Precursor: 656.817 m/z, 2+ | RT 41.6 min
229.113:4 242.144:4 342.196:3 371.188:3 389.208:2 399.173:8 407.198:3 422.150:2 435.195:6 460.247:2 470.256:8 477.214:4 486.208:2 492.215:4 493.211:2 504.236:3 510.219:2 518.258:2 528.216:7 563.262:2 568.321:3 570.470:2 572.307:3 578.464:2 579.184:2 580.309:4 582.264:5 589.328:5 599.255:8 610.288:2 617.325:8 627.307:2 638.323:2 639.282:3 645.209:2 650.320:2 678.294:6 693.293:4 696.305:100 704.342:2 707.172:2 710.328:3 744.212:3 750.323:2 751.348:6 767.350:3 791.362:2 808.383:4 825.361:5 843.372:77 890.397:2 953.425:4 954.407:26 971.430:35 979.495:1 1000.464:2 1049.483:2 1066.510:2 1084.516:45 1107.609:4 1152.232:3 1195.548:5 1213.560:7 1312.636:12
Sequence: VEIQFPAEHGW - firm, 99%
Elemental formula: C62H85N15O17
Calculated monoisotopic mass: 1311.6248 Da
Share of listed intensity explained: 81%
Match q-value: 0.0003
Interpreted peaks: [(229.113, "b2"), (242.144, "internal-IQ"), (342.196, "b3"), (371.188, "internal-EIQ"), (399.173, "y3"), (435.195, "internal-PAEH"), (470.256, "b4"), (477.214, "y8-H2O^2"), (492.215, "internal-PAEHG"), (493.211, "internal-PAEHG+i"), (518.258, "internal-EIQF"), (528.216, "y4"), (589.328, "a5"), (599.255, "y5"), (617.325, "b5"), (678.294, "y6-H2O"), (696.305, "y6"), (825.361, "y7-H2O"), (843.372, "y7"), (953.425, "y8-H2O"), (954.407, "y8-NH3"), (971.430, "y8"), (1066.510, "y9-H2O"), (1084.516, "y9"), (1195.548, "y10-H2O"), (1213.560, "y10"), (1312.636, "parent")]

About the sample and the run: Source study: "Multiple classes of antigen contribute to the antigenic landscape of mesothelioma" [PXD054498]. Species of origin: Homo sapiens. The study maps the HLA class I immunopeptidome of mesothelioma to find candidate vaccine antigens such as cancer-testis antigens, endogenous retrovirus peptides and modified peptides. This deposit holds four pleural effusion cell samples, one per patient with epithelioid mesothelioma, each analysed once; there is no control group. Sample conditions: material: pleural effusion cells; clinical group: epithelioid malignant pleural mesothelioma; extract: HLA class I peptides (W6/32 immunoprecipitation). These are peptides measured without any protease digest. Data acquired on Bruker Daltonics timsTOF series.